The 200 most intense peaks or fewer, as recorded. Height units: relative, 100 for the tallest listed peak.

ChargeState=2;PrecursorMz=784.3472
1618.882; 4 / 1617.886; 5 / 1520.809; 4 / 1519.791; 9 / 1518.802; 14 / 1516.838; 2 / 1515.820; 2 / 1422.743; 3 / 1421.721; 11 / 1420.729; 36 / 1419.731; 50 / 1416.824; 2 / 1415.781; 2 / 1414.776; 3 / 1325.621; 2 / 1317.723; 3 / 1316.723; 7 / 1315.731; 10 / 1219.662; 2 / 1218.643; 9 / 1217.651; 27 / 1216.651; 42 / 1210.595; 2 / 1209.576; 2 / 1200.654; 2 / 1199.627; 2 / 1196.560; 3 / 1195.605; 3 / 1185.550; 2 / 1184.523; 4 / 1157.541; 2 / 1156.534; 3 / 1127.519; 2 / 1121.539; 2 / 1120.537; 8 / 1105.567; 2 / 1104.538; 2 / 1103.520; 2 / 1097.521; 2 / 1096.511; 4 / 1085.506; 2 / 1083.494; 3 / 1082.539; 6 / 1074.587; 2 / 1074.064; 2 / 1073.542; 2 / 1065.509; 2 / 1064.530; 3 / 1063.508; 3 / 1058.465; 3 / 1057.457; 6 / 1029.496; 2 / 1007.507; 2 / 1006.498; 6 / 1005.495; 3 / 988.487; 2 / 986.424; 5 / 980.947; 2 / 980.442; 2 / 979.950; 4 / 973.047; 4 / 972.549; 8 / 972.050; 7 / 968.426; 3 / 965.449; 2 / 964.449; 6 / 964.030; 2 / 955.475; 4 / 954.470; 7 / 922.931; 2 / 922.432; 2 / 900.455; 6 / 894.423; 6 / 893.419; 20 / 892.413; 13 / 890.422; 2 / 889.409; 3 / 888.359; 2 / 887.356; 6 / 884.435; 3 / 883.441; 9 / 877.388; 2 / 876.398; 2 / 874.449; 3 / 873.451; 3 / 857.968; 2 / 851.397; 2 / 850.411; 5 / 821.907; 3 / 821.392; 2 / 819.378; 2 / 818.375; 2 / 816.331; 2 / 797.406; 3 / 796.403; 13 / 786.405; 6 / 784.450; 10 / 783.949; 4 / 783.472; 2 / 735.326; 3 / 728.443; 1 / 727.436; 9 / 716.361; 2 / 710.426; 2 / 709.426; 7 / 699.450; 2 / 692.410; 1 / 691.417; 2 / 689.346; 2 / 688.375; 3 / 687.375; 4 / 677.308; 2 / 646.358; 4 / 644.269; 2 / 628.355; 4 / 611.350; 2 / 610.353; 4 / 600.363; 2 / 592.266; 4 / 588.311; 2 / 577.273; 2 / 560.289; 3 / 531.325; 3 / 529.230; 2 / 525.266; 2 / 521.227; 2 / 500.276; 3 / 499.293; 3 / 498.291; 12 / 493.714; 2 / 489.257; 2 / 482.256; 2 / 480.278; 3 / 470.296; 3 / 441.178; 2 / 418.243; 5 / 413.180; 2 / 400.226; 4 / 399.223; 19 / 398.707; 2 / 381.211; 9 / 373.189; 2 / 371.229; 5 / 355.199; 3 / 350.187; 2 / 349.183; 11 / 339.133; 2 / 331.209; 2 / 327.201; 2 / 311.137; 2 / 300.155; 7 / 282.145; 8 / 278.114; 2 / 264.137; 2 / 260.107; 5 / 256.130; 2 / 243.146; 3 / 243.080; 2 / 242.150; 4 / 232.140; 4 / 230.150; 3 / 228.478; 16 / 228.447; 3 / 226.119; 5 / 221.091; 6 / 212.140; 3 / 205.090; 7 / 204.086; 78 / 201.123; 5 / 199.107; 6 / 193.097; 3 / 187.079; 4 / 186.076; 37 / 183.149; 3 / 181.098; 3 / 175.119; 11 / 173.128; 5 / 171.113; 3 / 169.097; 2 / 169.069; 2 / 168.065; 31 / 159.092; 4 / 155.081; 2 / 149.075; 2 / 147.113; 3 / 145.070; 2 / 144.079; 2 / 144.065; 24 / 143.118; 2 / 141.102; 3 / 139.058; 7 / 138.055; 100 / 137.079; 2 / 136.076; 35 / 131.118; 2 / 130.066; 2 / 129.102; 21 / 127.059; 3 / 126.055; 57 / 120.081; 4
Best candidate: YGYGYNGM(+15.99)DLSVGR
Confidence in the match: probable
Mods: oxidation on M8; Monoisotopic mass: 1566.6773 Da; Intensity explained: 10%; Backbone bonds with an ion: 11 of 13; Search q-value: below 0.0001; Source protein: Homeobox protein Hox-A5 (HOXA5, P20719); Protein positions: 45-58; Precursor neutral mass: 1566.680 Da
Labelled peaks: 175.119 = y_1, 232.140 = y_2, 331.209 = y_3, 418.243 = y_4, 531.325 = y_5, 646.358 = y_6, 850.411 = y_8, 964.449 = y_9, 1127.519 = y_10, 1184.523 = y_11, 221.091 = b_2, 441.178 = b_4, 786.405 = y_8-CH4SO, 900.455 = y_9-CH4SO, 1120.537 = y_11-CH4SO, 193.097 = a_2, 413.180 = a_4, 136.076 = imm(Y), 137.079 = imm(Y) 13C, 965.449 = y_9 13C, 1121.539 = y_11-CH4SO 13C

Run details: The sample was sourced from Homo sapiens. Nuclear extracts (5 mg) immunoprecipitated with mNeonGreen-Trap magnetic agarose beads, on-bead trypsin/LysC digestion, C18 StageTip desalting; label-free nanoLC-MS/MS on Orbitrap Exploris 480. Sample details: strain: HEK-293T; material: nuclear extract; extract: mNeonGreen-Trap immunoprecipitation. The peptides come from proteins digested with trypsin. The peptide ions were fragmented by HCD; the mass spectrometer was Orbitrap Exploris 480.